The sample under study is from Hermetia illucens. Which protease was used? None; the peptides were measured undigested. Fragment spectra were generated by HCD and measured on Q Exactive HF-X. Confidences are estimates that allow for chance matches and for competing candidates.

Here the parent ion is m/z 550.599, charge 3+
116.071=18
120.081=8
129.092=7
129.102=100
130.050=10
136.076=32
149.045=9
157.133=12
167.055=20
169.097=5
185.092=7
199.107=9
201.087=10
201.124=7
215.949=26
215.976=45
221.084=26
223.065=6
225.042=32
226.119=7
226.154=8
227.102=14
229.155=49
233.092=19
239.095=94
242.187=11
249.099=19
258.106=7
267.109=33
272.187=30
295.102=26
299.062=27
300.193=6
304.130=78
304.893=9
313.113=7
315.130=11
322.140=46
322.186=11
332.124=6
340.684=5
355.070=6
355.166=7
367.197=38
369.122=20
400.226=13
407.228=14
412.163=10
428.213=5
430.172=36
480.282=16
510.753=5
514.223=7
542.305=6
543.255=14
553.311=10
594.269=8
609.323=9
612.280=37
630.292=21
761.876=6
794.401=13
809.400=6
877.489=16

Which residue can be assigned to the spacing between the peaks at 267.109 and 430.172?
Between the peaks lies a gap of 163.063, matching tyrosine (Y), for which the residue mass is 163.063.

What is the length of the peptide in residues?
15 residues in total.

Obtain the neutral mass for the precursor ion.
1648.775 Da, which is the difference m/z − 1.00728 multiplied by 3.

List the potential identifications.
- EHYISPEGGAEIKGY, probability 99%

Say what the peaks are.
* 367.197 = y3
* 612.280 = b5-H2O
* 430.172 = b3
* 267.109 = b2
* 136.076 = immonium Y
* 630.292 = b5
* 249.099 = b2-H2O
* 480.282 = y4
* 543.255 = b4
* 794.401 = y8
* 315.130 = int EGGA
* 412.163 = b3-H2O
* 609.323 = y5
* 355.166 = b6-H2O^2+
* 258.106 = int GAE
* 340.684 = y6^2+
* 510.753 = y10^2+

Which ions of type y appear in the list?
y3, y4, y5, y6, y8 and y10.

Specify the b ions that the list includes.
b2, b3, b4 and b5.